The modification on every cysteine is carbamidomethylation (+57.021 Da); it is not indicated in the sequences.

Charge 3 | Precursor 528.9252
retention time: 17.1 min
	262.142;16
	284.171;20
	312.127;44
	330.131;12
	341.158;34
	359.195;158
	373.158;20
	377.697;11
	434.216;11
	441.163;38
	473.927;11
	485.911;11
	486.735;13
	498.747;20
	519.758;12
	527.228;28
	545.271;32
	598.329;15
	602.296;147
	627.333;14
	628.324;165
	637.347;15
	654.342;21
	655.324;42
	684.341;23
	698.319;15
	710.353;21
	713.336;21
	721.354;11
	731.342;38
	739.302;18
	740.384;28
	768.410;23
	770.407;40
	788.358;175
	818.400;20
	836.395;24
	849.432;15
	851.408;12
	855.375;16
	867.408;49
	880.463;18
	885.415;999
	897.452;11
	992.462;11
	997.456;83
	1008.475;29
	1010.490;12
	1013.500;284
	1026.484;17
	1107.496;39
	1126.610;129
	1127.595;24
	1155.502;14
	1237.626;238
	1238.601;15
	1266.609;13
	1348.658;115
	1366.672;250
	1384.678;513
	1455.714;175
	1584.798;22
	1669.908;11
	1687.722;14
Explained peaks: 262.14 y2 +DK, 359.20 y3 +P, 545.27 y4 +W, 602.30 y5 +G, 731.34 y6 +E, 788.36 y7 +G, 885.42 y8 +P, 1013.50 y9 +K, 1126.61 y10 +L, 628.32 y11++ +E, 1384.68 y12 +E, 1455.71 y13 +A, 485.91 y13+++, 330.13 b3 +EAE, 713.34 y6-H2O, 867.41 y8-H2O, 498.75 y9-NH3++, 1237.63 y11-H2O, 1238.60 y11-NH3, 1366.67 y12-H2O, 684.34 y12-NH3++, 441.16 b4-H2O, 527.23 internal PGEGW
Sequence: EAEELKPGEGWPDK
Conf.: 99%
Modified residues: none; Error: +4.4 ppm; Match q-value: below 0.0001; Protein: Uncharacterized protein (AM587_10001612, W2MAG5); Location: 130-143; Taxon: Phytophthora nicotianae; Residues whose order the peaks leave open: D13-K14

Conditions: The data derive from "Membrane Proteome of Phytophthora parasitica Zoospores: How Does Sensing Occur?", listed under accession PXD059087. Sample species: Phytophthora nicotianae. Sample conditions: material: zoospore flagella membrane fraction; time: zoospore stage; medium: V8 liquid medium, then 2% water agar for 7 days, zoospores released in water; extract: membrane-enriched (Mem-PER), SDS-PAGE gel band in-gel tryptic digest. Proteins were cut into peptides with trypsin. Which instrument? timsTOF Pro.